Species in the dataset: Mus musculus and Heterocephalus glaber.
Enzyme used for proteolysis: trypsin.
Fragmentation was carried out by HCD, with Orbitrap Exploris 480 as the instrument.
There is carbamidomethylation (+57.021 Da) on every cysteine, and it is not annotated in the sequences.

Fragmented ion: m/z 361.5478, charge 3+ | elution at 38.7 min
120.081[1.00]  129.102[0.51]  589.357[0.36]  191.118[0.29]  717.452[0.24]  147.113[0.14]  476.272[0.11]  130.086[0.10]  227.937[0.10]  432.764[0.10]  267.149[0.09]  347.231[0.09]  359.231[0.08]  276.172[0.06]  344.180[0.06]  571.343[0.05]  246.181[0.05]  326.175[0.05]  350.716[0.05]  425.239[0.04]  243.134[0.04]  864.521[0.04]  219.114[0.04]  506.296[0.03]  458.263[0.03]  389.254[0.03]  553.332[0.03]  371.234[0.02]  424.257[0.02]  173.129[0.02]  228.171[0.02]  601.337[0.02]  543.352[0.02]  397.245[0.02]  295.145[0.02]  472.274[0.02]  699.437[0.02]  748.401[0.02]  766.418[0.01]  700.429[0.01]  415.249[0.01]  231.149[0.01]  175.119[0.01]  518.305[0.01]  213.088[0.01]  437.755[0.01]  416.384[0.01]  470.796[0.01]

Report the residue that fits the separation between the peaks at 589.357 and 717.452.
Observed 128.095, residue mass 128.095, matched to lysine (K).

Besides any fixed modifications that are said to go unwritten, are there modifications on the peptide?
No, none.

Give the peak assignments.
* 147.113 = y1 +K
* 246.181 = y2 +V
* 347.231 = y3 +T
* 476.272 = y4 +E
* 589.357 = y5 +L
* 717.452 = y6 +K
* 359.231 = y6++
* 864.521 = y7 +F
* 432.764 = y7++
* 506.296 = y8++ +F
* 219.114 = b2 +AF
* 129.102 = y1-H2O
* 130.086 = y1-NH3
* 228.171 = y2-H2O
* 458.263 = y4-H2O
* 571.343 = y5-H2O
* 699.437 = y6-H2O
* 700.429 = y6-NH3
* 350.716 = y6-NH3++
* 191.118 = a2
* 243.134 = internal LE
* 267.149 = internal FF-CO
* 276.172 = internal FK
* 295.145 = internal FF
* 344.180 = internal LET
* 389.254 = internal FKL
* 472.274 = internal KLET
* 120.081 = immonium F

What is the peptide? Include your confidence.
AFFKLETVK, probability 99%

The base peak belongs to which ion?
The peak at m/z 120.081 is the ion immonium F, which here means the immonium ion of phenylalanine.

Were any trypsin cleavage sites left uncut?
Yes; the enzyme missed 1, after K4.

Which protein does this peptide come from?
ABC-type organic anion transporter ABCA8A (Abca8a, Q8K442, Mus musculus), residues 1563 to 1571 (shared; other genes: 3).